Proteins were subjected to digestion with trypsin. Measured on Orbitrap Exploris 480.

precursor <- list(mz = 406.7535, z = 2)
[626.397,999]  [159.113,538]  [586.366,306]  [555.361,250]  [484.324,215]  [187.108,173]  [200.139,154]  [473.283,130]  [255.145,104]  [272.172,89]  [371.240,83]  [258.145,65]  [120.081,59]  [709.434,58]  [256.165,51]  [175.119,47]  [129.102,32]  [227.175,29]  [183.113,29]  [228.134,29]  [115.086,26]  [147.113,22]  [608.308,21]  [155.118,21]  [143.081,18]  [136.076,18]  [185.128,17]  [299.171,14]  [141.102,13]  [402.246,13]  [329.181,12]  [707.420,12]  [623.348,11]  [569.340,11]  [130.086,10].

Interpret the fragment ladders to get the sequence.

Neutral precursor mass: 811.492 Da, from m/z 406.7535 at charge 2+.

From the C-terminus, the y series, with water plus one proton (19.018) as its origin:
y1 175.119: +156.101 = R
y2 272.172: +97.053 = P
y3 371.240: +99.068 = V
y4 484.324: +113.084 = L/I
y5 555.361: +71.037 = A
y6 626.397: +71.036 = A
Remaining mass between the last y ion and MH+: 186.10 = tentatively S + V, order unknown

b ions read from the N-terminal end; the starting point is a proton (1.007):
b2 187.108: +186.101 = tentatively S + V, order unknown
b3 258.145: +71.037 = A
b4 329.181: +71.036 = A

These singly charged ions give only part of the sequence: [186.101 Da]AALVPR. Any L could be I.

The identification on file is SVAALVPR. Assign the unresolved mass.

186.101: SV, 186.100 by calculation
Total: 811.492 Da calculated, 811.492 Da from the precursor.

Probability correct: 0.99
Fragment ions: 115.086 -> int AA-CO | 143.081 -> int AA | 159.113 -> a2 | 175.119 -> y1 | 185.128 -> int AL | 187.108 -> b2 | 255.145 -> y2-NH3 | 256.165 -> int AAL | 258.145 -> b3 | 272.172 -> y2 | 329.181 -> b4 | 371.240 -> y3 | 484.324 -> y4 | 555.361 -> y5 | 626.397 -> y6